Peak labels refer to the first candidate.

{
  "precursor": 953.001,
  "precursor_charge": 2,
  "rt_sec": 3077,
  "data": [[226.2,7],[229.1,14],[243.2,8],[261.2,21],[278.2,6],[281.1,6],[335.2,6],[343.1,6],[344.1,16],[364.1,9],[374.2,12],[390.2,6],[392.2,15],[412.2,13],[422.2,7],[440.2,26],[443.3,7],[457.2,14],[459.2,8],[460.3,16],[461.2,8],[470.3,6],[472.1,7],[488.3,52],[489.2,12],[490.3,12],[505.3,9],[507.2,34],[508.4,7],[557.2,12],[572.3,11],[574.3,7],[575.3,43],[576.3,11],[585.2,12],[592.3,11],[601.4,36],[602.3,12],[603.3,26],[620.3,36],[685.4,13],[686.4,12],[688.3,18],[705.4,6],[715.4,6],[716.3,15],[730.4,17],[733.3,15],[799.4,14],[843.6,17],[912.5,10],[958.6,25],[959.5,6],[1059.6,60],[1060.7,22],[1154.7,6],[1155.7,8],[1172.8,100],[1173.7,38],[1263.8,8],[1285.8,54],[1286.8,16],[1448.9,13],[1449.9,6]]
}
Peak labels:
229.1	b2
243.2	y2-H2O
261.2	y2
343.1	b4
374.2	y3
440.2	b5-NH3
457.2	b5
470.3	y4-H2O
488.3	y4
489.2	y4 13C
592.3	a6
601.4	y5
603.3	b6-NH3
620.3	b6
705.4	a7
715.4	b7-H2O
716.3	b7-NH3
730.4	y6
733.3	b7
843.6	y7
958.6	y8
959.5	y8 13C
1059.6	y9
1060.7	y9 13C
1154.7	y10-H2O
1155.7	y10-NH3
1172.8	y10
1173.7	y10 13C
1285.8	y11
1286.8	y11 13C
1448.9	y12
1449.9	y12 13C
Leading candidate: IDGGNYILTDIEININK
Probability: 0.99
Runners-up: none in contention
Modified residues: none
Calculated mass: 1903.9891 Da
Intensity explained: 65%
Bonds covered: 13 of 16
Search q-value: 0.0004
From protein: SLH domain-containing protein (Ccel_3398, B8I1Q1)
Protein's organism: Ruminiclostridium cellulolyticum
Residues whose order the peaks leave open: I1-D2, N16-K17

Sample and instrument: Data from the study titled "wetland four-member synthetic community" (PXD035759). Recorded for this sample: organism: Ruminiclostridium cellulolyticum + Desulfovibrio vulgaris + Methanospirillum hungatei + Methanosaeta concilii; strain: H10 + Hildenborough + JF-1 + GP6; material: cells (quad-culture cell pellet); medium: modified VM medium with 10 g/L cellulose. Digestion enzyme: trypsin. Note that the data were acquired on LTQ Orbitrap Elite with HCD fragmentation. Fragment masses are of low resolution, good to about 0.5 m/z.